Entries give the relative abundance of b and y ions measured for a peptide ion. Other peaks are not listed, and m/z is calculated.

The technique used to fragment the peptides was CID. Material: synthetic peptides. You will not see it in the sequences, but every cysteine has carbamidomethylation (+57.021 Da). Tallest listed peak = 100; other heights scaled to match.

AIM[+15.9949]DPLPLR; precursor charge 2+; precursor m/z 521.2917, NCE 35
{175.1190, 3%} "y1+"
{185.1284, 7%} "b2+"
{288.2030, 1%} "y2+"
{298.2000, 1%} "y5++"
{332.1638, 21%} "b3+"
{385.2558, 43%} "y3+"
{429.2311, 100%} "y7++"
{447.1908, 31%} "b4+"
{485.7731, 6%} "y8++"
{498.3398, 4%} "y4+"
{544.2436, 2%} "b5+"
{595.3926, 70%} "y5+"
{657.3276, 26%} "b6+"
{710.4196, 54%} "y6+"
{857.4550, 39%} "y7+"
{867.4645, 5%} "b8+"

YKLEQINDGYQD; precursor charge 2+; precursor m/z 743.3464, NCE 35
{262.1034, 14%} "y2+"
{292.1656, 12%} "b2+"
{388.2211, 2%} "b6++"
{405.2496, 6%} "b3+"
{425.1667, 4%} "y3+"
{445.2425, 1%} "b7++"
{482.1881, 31%} "y4+"
{502.7560, 1%} "b8++"
{531.2667, 5%} "b9++"
{534.2922, 24%} "b4+"
{597.2151, 18%} "y5+"
{612.7984, 26%} "b10++"
{661.8148, 4%} "y11++"
{662.3508, 46%} "b5+"
{676.8277, 100%} "b11++"
{711.2580, 85%} "y6+"
{775.4349, 69%} "b6+"
{824.3421, 28%} "y7+"
{889.4778, 21%} "b7+"
{952.4007, 22%} "y8+"
{1004.5048, 29%} "b8+"
{1061.5262, 15%} "b9+"
{1081.4432, 7%} "y9+"
{1194.5273, 15%} "y10+"
{1224.5895, 65%} "b10+"

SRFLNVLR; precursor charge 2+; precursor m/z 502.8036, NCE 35
{175.1190, 54%} "y1+"
{244.1404, 22%} "b2+"
{252.6501, 2%} "b4++"
{288.2030, 14%} "y2+"
{307.7029, 1%} "y5++"
{309.6715, 2%} "b5++"
{359.2057, 7%} "b6++"
{381.2371, 2%} "y6++"
{387.2714, 14%} "y3+"
{391.2088, 7%} "b3+"
{415.7478, 5%} "b7++"
{459.2876, 21%} "y7++"
{614.3984, 36%} "y5+"
{618.3358, 20%} "b5+"
{717.4042, 54%} "b6+"
{761.4669, 100%} "y6+"
{830.4883, 82%} "b7+"

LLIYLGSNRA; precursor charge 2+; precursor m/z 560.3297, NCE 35
{227.1754, 25%} "b2+"
{340.2595, 14%} "b3+"
{360.1990, 8%} "y3+"
{390.7036, 1%} "y7++"
{447.2310, 38%} "y4+"
{503.3228, 34%} "b4+"
{504.2525, 100%} "y5+"
{515.8058, 86%} "b9++"
{616.4069, 46%} "b5+"
{617.3365, 44%} "y6+"
{673.4283, 12%} "b6+"
{760.4603, 4%} "b7+"
{780.3999, 42%} "y7+"
{893.4839, 32%} "y8+"
{1006.5680, 2%} "y9+"

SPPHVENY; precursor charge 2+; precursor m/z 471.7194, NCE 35
{182.0812, 73%} "y1+"
{185.0921, 20%} "b2+"
{282.1448, 1%} "b3+"
{296.1241, 43%} "y2+"
{324.1610, 3%} "b6++"
{331.1506, 1%} "y5++"
{379.6770, 4%} "y6++"
{381.1825, 68%} "b7++"
{419.2037, 56%} "b4+"
{425.1667, 11%} "y3+"
{428.2034, 31%} "y7++"
{518.2722, 29%} "b5+"
{524.2351, 14%} "y4+"
{647.3148, 75%} "b6+"
{661.2940, 3%} "y5+"
{758.3468, 92%} "y6+"
{761.3577, 100%} "b7+"
{855.3995, 2%} "y7+"

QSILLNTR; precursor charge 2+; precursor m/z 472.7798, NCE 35
{216.0979, 7%} "b2+"
{276.1666, 20%} "y2+"
{329.1819, 13%} "b3+"
{390.2096, 100%} "y3+"
{503.2936, 93%} "y4+"
{616.3777, 47%} "y5+"
{729.4617, 20%} "y6+"

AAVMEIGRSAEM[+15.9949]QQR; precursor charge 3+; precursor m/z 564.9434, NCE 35
{175.1190, 2%} "y1+"
{242.1499, 13%} "b3+"
{289.6394, 1%} "y4++"
{303.1775, 3%} "y2+"
{354.1607, 3%} "y5++"
{373.1904, 6%} "b4+"
{389.6793, 2%} "y6++"
{414.7234, 8%} "b8++"
{431.2361, 5%} "y3+"
{433.1953, 3%} "y7++"
{458.2395, 6%} "b9++"
{493.7580, 13%} "b10++"
{502.2330, 10%} "b5+"
{511.2458, 11%} "y8++"
{539.7565, 52%} "y9++"
{558.2793, 3%} "b11++"
{578.2715, 6%} "y4+"
{596.2986, 37%} "y10++"
{615.3171, 15%} "b6+"
{631.7970, 4%} "b12++"
{660.8199, 62%} "y11++"
{672.3385, 3%} "b7+"
{695.8263, 4%} "b13++"
{707.3141, 22%} "y5+"
{726.3401, 100%} "y12++"
{759.8556, 9%} "b14++"
{775.8743, 59%} "y13++"
{778.3512, 2%} "y6+"
{811.3929, 4%} "y14++"
{828.4396, 3%} "b8+"
{865.3832, 4%} "y7+"
{915.4717, 2%} "b9+"
{986.5088, 2%} "b10+"
{1115.5514, 1%} "b11+"

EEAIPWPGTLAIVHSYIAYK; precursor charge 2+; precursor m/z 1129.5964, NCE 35
{381.2133, 1%} "y3+"
{443.2137, 1%} "b4+"
{726.3457, 3%} "b6+"
{744.3926, 3%} "y6+"
{757.9037, 3%} "b14++"
{766.9272, 30%} "y14++"
{881.4516, 6%} "y7+"
{882.9514, 2%} "b16++"
{908.4932, 100%} "y16++"
{965.0353, 8%} "y17++"
{980.5200, 7%} "y8+"
{981.4677, 3%} "b9+"
{1000.5538, 4%} "y18++"
{1056.5437, 1%} "b19++"
{1093.6040, 5%} "y9+"
{1094.5516, 3%} "b10+"
{1164.6411, 6%} "y10+"
{1165.5887, 3%} "b11+"
{1277.7252, 3%} "y11+"
{1278.6729, 3%} "b12+"
{1378.7729, 2%} "y12+"
{1435.7944, 3%} "y13+"
{1514.8002, 4%} "b14+"
{1532.8472, 37%} "y14+"
{1718.9265, 2%} "y15+"
{1815.9792, 26%} "y16+"
{1877.9796, 2%} "b17+"

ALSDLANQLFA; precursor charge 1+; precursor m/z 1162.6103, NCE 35
{571.3086, 3%} "b6+"
{592.3090, 2%} "y5+"
{685.3515, 4%} "b7+"
{813.4101, 26%} "b8+"
{891.4570, 10%} "y8+"
{926.4942, 71%} "b9+"
{1073.5626, 100%} "b10+"
{1091.5731, 2%} "y10+"

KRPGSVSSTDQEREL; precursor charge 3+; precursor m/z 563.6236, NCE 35
{209.1264, 2%} "y3++"
{261.1445, 1%} "y2+"
{285.2033, 8%} "b2+"
{313.1927, 10%} "b6++"
{337.6770, 3%} "y5++"
{356.7086, 14%} "b7++"
{382.2561, 4%} "b3+"
{395.1905, 5%} "y6++"
{400.2247, 9%} "b8++"
{417.2456, 15%} "y3+"
{439.2776, 3%} "b4+"
{445.7143, 8%} "y7++"
{450.7485, 17%} "b9++"
{489.2303, 21%} "y8++"
{508.2620, 70%} "b10++"
{526.3096, 22%} "b5+"
{532.7463, 14%} "y9++"
{546.2882, 100%} "y4+"
{572.2913, 5%} "b11++"
{582.2806, 2%} "y10++"
{625.3780, 21%} "b6+"
{636.8126, 8%} "b12++"
{674.3468, 37%} "y5+"
{702.8337, 24%} "y13++"
{712.4100, 9%} "b7+"
{714.8631, 11%} "b13++"
{779.3844, 34%} "b14++"
{780.8843, 22%} "y14++"
{789.3737, 37%} "y6+"
{799.4421, 7%} "b8+"
{890.4214, 17%} "y7+"
{900.4897, 4%} "b9+"
{977.4534, 10%} "y8+"
{1015.5167, 1%} "b10+"
{1064.4855, 7%} "y9+"